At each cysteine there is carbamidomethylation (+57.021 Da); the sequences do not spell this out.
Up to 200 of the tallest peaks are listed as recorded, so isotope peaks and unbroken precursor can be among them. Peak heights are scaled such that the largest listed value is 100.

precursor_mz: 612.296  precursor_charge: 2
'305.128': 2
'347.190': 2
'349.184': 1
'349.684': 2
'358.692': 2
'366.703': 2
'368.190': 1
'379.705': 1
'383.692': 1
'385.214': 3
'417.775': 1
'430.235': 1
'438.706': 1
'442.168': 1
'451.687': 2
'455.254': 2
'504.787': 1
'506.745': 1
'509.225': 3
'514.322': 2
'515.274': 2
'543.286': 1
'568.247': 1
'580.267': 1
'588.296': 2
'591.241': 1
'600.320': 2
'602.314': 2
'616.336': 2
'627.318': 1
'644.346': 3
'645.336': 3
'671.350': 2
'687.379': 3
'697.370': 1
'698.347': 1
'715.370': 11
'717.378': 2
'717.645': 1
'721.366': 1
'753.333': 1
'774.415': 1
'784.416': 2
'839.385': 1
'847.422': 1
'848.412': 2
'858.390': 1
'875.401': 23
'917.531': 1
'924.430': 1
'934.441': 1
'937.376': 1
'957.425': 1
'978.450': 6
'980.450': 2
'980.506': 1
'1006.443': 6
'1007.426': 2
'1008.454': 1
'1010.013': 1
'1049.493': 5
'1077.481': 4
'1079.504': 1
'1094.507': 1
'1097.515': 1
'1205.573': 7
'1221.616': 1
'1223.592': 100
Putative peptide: RLDSATACMAK
Match probability: 0.99
Modifications: only the fixed ones
Molecular formula: C48H86N16O17S2
Calculated mass: 1222.5798 Da
Share of listed intensity explained: 74%
Cleavages seen: 7 of 10
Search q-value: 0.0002
Observed mass: 1222.577 Da
Order taken from the database: R1-D3, S4-A5
Explained peaks:
  349.184 y3
  368.190 b3-NH3
  385.214 b3
  509.225 y4
  543.286 b5
  580.267 y5
  616.336 a6
  627.318 b6-NH3
  644.346 b6
  687.379 a7
  697.370 b7-H2O
  698.347 b7-NH3
  715.370 b7
  839.385 y8
  858.390 b8-NH3
  875.401 b8
  937.376 y9-NH3
  978.450 a9
  1006.443 b9
  1049.493 y10-H2O
  1077.481 b10
  1223.592 prec

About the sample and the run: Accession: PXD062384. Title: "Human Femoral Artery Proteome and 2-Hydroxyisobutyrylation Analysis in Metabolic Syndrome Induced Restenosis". The sample was sourced from Homo sapiens. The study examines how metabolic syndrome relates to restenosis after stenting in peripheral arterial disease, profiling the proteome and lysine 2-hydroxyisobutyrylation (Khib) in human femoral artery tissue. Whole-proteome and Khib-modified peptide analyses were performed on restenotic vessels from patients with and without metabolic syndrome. Tissue ground in liquid nitrogen, lysed in Triton X-100 buffer with protease inhibitors, acetone precipitated, trypsin digested, reduced and alkylated, desalted on Strata X SPE; Khib peptide enrichment for the modification analysis; timsTOF Pro LC-MS/MS. Digestion: trypsin. Which instrument? timsTOF Pro. Multiply charged fragments may be listed at their singly charged m/z, since the data were charge-deconvoluted.